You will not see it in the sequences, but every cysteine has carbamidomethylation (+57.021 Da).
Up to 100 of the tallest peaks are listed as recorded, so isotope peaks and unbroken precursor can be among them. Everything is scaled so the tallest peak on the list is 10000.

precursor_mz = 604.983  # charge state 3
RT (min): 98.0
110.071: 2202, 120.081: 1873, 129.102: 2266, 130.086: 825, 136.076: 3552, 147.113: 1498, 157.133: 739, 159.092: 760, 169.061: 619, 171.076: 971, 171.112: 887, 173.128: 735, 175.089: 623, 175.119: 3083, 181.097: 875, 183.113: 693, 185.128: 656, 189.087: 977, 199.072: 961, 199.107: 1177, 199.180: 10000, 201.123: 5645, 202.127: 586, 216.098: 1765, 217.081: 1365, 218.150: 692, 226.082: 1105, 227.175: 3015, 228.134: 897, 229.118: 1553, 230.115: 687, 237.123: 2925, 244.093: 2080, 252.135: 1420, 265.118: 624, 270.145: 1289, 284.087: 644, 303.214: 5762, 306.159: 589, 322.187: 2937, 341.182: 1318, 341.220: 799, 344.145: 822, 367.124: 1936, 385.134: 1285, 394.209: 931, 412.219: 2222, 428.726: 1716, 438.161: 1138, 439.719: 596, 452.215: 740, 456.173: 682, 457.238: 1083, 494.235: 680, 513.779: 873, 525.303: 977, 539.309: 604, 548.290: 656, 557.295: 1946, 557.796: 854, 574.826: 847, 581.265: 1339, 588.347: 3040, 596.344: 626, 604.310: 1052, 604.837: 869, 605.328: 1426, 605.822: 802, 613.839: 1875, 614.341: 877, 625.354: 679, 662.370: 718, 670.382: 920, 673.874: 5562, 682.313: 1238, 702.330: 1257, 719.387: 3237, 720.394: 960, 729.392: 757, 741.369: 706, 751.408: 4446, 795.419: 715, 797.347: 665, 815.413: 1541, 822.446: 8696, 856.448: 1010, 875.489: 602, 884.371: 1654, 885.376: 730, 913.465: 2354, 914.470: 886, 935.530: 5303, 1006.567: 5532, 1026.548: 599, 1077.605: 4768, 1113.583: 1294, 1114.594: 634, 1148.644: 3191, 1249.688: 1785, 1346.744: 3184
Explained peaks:
mz,ion
175.119,y(1) +R
662.370,y(6)
719.387,y(7) +G
856.448,y(8) +H
428.726,y(8)++
913.465,y(9) +G
457.238,y(9)++
1026.548,y(10) +L
513.779,y(10)++
1113.583,y(11) +S
557.295,y(11)++
613.839,y(12)++ +L
670.382,y(13)++ +I
548.290,y(11)-H2O++
169.061,b(2)-H2O
284.087,b(3)-H2O
385.134,b(4)-H2O
456.173,b(5)-H2O
110.071,H immonium
557.796,y(11)++ 13C
614.341,y(12)++ 13C
720.394,y(7) 13C
914.470,y(9) 13C
1114.594,y(11) 13C
Top candidate: EGDTAILSLGHGSMVAVR
Confidence in the match: 0.99
Molecular formula: C76H129N23O26S
Monoisotopic mass: 1811.9200 Da
Share of listed intensity explained: 18%
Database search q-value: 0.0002
Protein match: tRNA (adenine(58)-N(1))-methyltransferase catalytic subunit TRMT61A (Trmt61a, Q80XC2)
Looks chimeric with: TDLEKDIISDTSGDFR/3 at m/z 604.62, with b(2) 217.081, y(2) 322.187, y(4) 494.235, y(5) 581.265, y(6) 682.313, b(6) 702.330, y(7) 797.347, b(7) 815.413, y(8) 884.371

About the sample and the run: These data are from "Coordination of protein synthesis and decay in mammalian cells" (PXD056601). The sample comes from Mus musculus. Digestion protease: trypsin. Instrument: Orbitrap Exploris 480; fragmentation: HCD.